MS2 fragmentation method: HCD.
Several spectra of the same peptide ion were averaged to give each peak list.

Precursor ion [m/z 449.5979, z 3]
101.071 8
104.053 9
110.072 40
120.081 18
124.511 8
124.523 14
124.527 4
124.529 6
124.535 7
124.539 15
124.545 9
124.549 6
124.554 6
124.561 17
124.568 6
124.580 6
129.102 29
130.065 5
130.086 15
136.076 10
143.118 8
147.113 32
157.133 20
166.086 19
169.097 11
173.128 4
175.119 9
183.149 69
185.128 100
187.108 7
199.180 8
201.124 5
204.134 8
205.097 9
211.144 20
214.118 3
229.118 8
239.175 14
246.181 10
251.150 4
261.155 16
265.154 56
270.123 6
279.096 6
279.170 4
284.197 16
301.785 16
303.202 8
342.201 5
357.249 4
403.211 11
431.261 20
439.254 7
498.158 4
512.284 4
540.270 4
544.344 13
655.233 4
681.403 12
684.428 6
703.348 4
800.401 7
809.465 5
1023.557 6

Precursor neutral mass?
A neutral mass of 1345.772 Da follows from (m/z − 1.00728) × 3.

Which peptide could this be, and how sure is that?
PILDVQHLGIGGK (high, 99%)

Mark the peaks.
101.071  immonium Q
110.072  immonium H
129.102  y1-H2O
130.086  y1-NH3
147.113  y1
183.149  a2
187.108  y2-NH3
204.134  y2
211.144  b2
261.155  y3
284.197  internal LGI
342.201  internal ILD
431.261  y5
439.254  b4
512.284  y10²⁺
544.344  y6
681.403  y7
809.465  y8
1023.557  y10

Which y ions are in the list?
y1, y2, y3, y5, y6, y7, y8 and y10.

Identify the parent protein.
L-arabinose isomerase (araA, P08202), residues 364 to 376.

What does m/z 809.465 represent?
The peak at m/z 809.465 is the ion y8, which here means the last 8 residues (QHLGIGGK), charge 1+.